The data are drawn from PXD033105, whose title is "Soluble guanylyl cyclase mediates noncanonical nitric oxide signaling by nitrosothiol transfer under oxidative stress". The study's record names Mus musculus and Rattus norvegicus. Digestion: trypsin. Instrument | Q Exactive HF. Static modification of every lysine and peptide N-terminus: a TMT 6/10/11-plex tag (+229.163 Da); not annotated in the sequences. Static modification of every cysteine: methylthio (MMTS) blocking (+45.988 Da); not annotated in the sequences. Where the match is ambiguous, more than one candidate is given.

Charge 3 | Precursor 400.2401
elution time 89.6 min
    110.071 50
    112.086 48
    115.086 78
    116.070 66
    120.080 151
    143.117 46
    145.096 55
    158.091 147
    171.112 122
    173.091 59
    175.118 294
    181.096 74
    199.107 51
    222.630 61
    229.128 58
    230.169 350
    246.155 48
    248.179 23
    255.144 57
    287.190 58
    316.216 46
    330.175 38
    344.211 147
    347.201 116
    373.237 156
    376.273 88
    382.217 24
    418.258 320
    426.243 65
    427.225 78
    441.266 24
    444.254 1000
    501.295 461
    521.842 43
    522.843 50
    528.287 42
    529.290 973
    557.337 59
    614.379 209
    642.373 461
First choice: GGGQIIPTAR
Chance of being right: 0.99
PTMs: only the fixed ones
Formula: C49[13C]4H92N15[15N]O15
Error: -4.0 ppm
Bond coverage: 8 of 9
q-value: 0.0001
Residues the ladder does not order: G3-Q4
Peak labels:
- imm. R-17, 112.086
- int. TA-28, 145.096
- y1-17, 158.091
- int. PT-28, 171.112
- int. TA, 173.091
- y1, 175.118
- int. PT-18, 181.096
- int. PT, 199.107
- y4^2, 222.630
- y2-17, 229.128
- whole tag, 230.169
- y2, 246.155
- b1, 287.190
- a2, 316.216
- y3-17, 330.175
- b2, 344.211
- y3, 347.201
- a3, 373.237
- y4-18, 426.243
- y4-17, 427.225
- y4, 444.254
- a4, 501.295
- b4, 529.290
- y5, 557.337
- a5, 614.379
- b5, 642.373